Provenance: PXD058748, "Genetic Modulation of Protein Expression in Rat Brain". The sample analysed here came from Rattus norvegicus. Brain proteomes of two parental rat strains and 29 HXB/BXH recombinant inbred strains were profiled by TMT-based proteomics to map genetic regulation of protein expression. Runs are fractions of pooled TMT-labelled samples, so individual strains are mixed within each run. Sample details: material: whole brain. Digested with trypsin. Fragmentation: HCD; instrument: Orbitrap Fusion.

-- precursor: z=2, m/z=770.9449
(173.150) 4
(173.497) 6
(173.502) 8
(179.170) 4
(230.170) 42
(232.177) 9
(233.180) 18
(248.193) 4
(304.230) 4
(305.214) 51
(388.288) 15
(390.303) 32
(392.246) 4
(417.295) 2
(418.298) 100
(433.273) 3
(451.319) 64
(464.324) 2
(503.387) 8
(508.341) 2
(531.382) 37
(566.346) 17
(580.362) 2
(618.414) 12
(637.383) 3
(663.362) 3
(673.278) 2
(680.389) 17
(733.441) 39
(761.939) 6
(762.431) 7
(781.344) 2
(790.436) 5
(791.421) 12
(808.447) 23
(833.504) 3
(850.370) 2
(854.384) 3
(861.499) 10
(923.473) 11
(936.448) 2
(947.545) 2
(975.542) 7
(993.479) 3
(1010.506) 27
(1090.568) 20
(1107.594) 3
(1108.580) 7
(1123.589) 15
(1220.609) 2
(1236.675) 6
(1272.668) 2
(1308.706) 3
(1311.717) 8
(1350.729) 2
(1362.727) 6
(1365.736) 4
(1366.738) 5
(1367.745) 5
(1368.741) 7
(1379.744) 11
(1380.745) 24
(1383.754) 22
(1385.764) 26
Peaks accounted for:
y1 +K[TMTpro] 451.319
y2 +D 566.346
y3 +N 680.389
y4 +Q 808.447
y5 +D 923.473
y6 +S 1010.506
y7 +I 1123.589
b1 +[TMTpro]-L 418.298
b2 +I 531.382
b3 +S 618.414
b4 +D 733.441
b5 +Q 861.499
b6 +N 975.542
b7 +D 1090.568
y3-NH3 663.362
y4-H2O 790.436
y4-NH3 791.421
y6-NH3 993.479
a1 390.303
a2 503.387
a5 833.504
a6 947.545
parent-H2O++ 761.939
parent-NH3++ 762.431
tag ion 305.214
Ranking: {"[TMTpro]-LISDQNDK[TMTpro]": "confident, 99%"}
Molecular formula: C54[13C]14H115N13[15N]4O22 | Monoisotopic mass: 1539.8754 Da | Precursor error: -0.1 ppm | Matched intensity: 65% | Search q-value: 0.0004 | Source protein: Lamin B2 (Lmnb2, D3ZLC1) | Neutral mass: 1539.875 Da | Residues whose order the peaks leave open: none